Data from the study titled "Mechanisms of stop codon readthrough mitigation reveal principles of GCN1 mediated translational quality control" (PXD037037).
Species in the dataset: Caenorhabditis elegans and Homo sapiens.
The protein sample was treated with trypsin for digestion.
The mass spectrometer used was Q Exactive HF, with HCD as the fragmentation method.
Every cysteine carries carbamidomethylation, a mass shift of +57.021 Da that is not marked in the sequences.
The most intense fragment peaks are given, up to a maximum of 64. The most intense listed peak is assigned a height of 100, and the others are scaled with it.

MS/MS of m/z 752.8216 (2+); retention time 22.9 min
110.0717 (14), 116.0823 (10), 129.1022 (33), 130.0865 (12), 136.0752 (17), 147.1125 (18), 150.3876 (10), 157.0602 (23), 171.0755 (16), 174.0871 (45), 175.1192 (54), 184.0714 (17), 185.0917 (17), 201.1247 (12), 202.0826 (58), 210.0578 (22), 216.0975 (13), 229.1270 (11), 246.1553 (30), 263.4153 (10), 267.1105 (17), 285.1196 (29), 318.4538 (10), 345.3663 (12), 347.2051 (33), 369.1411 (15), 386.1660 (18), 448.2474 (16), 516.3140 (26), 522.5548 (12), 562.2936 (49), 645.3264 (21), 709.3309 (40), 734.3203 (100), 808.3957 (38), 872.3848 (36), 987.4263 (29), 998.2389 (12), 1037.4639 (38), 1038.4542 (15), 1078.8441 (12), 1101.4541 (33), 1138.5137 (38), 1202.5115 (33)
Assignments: {"y(1) +R": 175.1192, "y(2) +A": 246.1553, "y(3) +T": 347.2051, "y(4) +T": 448.2474, "y(5) +N": 562.2936, "y(6) +M[Oxidation]": 709.3309, "y(7) +Y": 872.3848, "y(8) +D": 987.4263, "y(9) +N": 1101.4541, "y(10) +T": 1202.5115, "b(2) +NS": 202.0826, "y(2)-NH3": 229.1270, "y(7)-CH4SO": 808.3957, "y(9)-CH4SO": 1037.4639, "y(10)-CH4SO": 1138.5137, "b(2)-H2O": 184.0714, "b(3)-H2O": 285.1196, "b(4)-H2O": 386.1660, "a(2)": 174.0871, "TN internal": 216.0975, "Imm-Y": 136.0752}
Proposed peptide: NSTTNDYM[Oxidation]NTTAR - 0.99
Modified residues: oxidation on M8
Calculated monoisotopic mass: 1503.6260 Da
Explained intensity: 60%
Bond coverage: 11 of 12
Neutral mass: 1503.629 Da
Order taken from the database: N1-S2